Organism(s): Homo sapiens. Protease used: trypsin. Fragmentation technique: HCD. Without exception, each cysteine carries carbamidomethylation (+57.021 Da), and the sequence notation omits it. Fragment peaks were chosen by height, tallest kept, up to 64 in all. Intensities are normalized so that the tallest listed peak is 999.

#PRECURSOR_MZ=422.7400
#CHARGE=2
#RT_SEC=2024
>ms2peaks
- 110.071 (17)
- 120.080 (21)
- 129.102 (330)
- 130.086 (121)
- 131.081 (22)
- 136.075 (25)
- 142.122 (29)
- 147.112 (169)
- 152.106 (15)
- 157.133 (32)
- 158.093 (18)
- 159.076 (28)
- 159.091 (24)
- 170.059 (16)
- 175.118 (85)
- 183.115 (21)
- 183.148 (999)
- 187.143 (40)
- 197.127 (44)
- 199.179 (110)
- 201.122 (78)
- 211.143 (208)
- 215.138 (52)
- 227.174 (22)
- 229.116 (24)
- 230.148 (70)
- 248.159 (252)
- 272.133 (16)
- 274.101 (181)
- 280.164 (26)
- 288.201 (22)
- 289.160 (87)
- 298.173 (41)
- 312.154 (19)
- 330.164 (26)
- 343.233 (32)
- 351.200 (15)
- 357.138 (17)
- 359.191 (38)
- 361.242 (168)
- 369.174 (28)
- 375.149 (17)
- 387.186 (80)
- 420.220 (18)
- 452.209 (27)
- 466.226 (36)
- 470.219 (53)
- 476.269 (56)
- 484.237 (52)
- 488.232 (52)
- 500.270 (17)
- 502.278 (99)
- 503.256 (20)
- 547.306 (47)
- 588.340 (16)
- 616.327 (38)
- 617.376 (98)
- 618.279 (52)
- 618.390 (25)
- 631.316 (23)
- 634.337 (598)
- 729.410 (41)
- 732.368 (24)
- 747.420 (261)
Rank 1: PLSADLTK (secure)
Molecular formula: C37H65N9O13 | Monoisotopic mass: 843.4702 Da | Matched intensity: 78% | Bonds covered: 7 of 7 | From protein: Uncharacterized protein KIAA1671 (KIAA1671, Q9BY89) | Residues: 506-513 | Species: Homo sapiens | Observed mass: 843.465 Da | Residues whose order the peaks leave open: none
Matched peaks:
147.112 y1
248.159 y2
361.242 y3
476.269 y4
547.306 y5
634.337 y6
747.420 y7
211.143 b2
298.173 b3
484.237 b5
129.102 y1-H2O
130.086 y1-NH3
230.148 y2-H2O
343.233 y3-H2O
616.327 y6-H2O
729.410 y7-H2O
280.164 b3-H2O
351.200 b4-H2O
466.226 b5-H2O
183.148 a2
131.081 internal SA-CO
159.076 internal SA
187.143 internal LT-CO
197.127 internal LT-H2O
201.122 internal LS
215.138 internal LT
229.116 internal DL
274.101 internal SAD
312.154 internal DLT-H2O
330.164 internal DLT
387.186 internal LSAD